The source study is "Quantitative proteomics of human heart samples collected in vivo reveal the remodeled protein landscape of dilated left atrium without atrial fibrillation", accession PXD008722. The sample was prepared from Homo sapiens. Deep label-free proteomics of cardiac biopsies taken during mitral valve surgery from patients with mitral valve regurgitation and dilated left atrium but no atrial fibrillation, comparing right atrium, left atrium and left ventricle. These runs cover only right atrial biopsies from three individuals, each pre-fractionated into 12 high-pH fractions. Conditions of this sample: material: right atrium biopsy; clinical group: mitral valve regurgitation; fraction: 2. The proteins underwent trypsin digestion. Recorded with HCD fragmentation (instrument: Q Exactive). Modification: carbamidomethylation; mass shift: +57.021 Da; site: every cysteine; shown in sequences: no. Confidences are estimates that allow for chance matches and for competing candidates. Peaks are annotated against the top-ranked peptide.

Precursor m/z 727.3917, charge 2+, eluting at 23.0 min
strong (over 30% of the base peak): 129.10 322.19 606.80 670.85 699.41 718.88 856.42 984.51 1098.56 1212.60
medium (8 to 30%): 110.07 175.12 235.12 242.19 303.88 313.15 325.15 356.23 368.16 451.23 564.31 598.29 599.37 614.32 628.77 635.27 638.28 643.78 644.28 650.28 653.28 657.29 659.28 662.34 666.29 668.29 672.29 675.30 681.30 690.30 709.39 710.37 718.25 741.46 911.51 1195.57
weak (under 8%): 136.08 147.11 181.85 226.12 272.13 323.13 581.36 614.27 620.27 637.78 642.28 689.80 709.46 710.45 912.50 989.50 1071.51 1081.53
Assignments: 175.12 (y1), 322.19 (y2), 451.23 (y3), 564.31 (y4), 856.42 (y6), 984.51 (y7), 1098.56 (y8), 1212.60 (y9), 606.80 (y9²⁺), 670.85 (y10²⁺), 242.19 (b2), 356.23 (b3), 1081.53 (y8-NH3), 1195.57 (y9-NH3), 598.29 (y9-NH3²⁺), 662.34 (y10-NH3²⁺), 718.88 (precursor-NH3²⁺), 136.08 (imm Y)
Sequence: LKNNKEYLEFR [confident, 99%]
Mods: none | Bond coverage: 9 of 10 | Source protein: Protein NipSnap homolog 1 (NIPSNAP1, Q9BPW8) | Organism: Homo sapiens